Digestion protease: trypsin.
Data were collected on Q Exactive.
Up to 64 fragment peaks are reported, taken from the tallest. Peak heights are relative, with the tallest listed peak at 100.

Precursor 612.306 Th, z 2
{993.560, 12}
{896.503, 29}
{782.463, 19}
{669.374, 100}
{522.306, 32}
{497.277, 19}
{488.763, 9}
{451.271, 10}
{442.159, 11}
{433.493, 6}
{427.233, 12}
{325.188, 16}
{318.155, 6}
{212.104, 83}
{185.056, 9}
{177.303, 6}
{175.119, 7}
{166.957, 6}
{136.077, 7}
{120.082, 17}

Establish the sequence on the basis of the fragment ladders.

In neutral form, the 2+ precursor at m/z 612.306 has a mass of 1222.597 Da.

Here is the y series, read from the C-terminus and starting from water plus a proton (19.018):
y1 175.119: +156.101 = R
y3 451.271: +276.152 = perhaps L/I + Y (order unknown)
y4 522.306: +71.035 = A
y5 669.374: +147.068 = F
y6 782.463: +113.089 = L/I
y7 896.503: +114.040 = N
y8 993.560: +97.057 = P
Spacing between the final y ion and MH+: 230.04 = a mass that would fit D + D

Putting the steps together: [230.04]PNLFA[276.152]R. This is not a full sequence. Read L as L or I.

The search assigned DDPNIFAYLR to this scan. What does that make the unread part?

- DD: calculated 230.054, observed 230.04
- YL: calculated 276.147, observed 276.152
The peptide's calculated mass is 1222.598 Da.

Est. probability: 99%
Identified fragments: 175.119 is y1 +R, 451.271 is y3 +YL, 522.306 is y4 +A, 669.374 is y5 +F, 782.463 is y6 +I, 896.503 is y7 +N, 993.560 is y8 +P, 497.277 is y8++, 442.159 is b4, 488.763 is y8-NH3++, 212.104 is int PN, 325.188 is int PNI, 120.082 is imm(F), 136.077 is imm(Y)